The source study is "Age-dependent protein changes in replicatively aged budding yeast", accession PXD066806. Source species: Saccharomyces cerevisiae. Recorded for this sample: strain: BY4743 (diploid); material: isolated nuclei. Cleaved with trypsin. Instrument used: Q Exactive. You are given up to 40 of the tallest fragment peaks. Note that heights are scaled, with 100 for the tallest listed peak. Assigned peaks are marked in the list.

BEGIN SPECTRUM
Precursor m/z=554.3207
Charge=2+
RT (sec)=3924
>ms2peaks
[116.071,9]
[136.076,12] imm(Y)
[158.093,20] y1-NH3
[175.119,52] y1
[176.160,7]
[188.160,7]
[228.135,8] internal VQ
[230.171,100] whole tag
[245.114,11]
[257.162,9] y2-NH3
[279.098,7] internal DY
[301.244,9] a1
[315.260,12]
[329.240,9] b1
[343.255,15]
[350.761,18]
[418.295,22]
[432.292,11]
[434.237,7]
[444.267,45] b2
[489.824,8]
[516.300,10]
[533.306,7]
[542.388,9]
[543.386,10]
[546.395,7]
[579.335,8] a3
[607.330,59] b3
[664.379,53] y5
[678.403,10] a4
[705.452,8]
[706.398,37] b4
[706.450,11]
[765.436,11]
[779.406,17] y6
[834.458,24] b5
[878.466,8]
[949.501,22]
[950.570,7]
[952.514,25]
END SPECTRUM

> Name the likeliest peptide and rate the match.
(+229.16)-VDYVQVR
Estimated probability: 99%

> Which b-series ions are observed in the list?
b1, b2, b3, b4 and b5.